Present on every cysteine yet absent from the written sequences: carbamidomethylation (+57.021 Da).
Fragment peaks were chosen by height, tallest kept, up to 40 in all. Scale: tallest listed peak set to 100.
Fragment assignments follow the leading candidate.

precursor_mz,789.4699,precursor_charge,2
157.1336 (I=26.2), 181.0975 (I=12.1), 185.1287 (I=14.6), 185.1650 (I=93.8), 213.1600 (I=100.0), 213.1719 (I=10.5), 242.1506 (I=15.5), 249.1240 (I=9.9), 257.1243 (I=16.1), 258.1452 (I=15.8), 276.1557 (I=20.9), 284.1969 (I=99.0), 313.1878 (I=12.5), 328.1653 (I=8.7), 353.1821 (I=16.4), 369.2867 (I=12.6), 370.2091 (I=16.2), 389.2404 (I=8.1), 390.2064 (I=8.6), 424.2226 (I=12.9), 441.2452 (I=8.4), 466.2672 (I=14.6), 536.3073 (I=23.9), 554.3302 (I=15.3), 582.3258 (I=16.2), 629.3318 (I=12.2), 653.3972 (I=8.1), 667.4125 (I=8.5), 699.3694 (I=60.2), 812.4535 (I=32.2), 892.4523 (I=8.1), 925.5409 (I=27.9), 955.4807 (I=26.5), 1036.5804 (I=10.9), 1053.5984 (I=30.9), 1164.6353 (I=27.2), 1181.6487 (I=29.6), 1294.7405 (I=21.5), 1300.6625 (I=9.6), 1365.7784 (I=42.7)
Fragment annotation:
276.1557,y2 +EK
389.2404,y3 +I
536.3073,y4 +F
699.3694,y5 +Y
812.4535,y6 +I
925.5409,y7 +L
1053.5984,y8 +Q
1181.6487,y9 +Q
1294.7405,y10 +I
1365.7784,y11 +A
213.1600,b2 +VI
284.1969,b3 +A
653.3972,b6 +IQQ
258.1452,y2-H2O
1036.5804,y8-NH3
1164.6353,y9-NH3
582.3258,y9-H2O(2+)
185.1650,a2
157.1336,internal-IA-CO
185.1287,internal-IA
242.1506,internal-IQ
257.1243,internal-QQ
313.1878,internal-AIQ
370.2091,internal-IQQ
424.2226,internal-IYF
441.2452,internal-AIQQ
Candidate peptides: {"VIAIQQLIYFIEK": "very strong, 99%"}
Modifications: none; Theoretical neutral mass: 1576.9229 Da; Precursor mass error: +1.5 ppm; Intensity explained: 82%; Bond coverage: 10 of 12; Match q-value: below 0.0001; Residues whose order the peaks leave open: V1-I2, E12-K13

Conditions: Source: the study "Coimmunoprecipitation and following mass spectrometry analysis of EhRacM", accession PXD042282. Origin (species): Entamoeba histolytica HM-1:IMSS. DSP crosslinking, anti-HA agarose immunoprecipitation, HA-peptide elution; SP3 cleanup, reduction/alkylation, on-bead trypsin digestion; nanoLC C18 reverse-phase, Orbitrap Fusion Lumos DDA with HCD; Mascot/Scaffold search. Conditions of this sample: strain: HM-1:IMSS; material: trophozoites; genotype: HA-EhRacM overexpression; treatment: DSP crosslinking; medium: BIS medium; extract: anti-HA co-immunoprecipitation eluate. The peptides result from digestion with trypsin. Spectra were acquired on Orbitrap Fusion Lumos.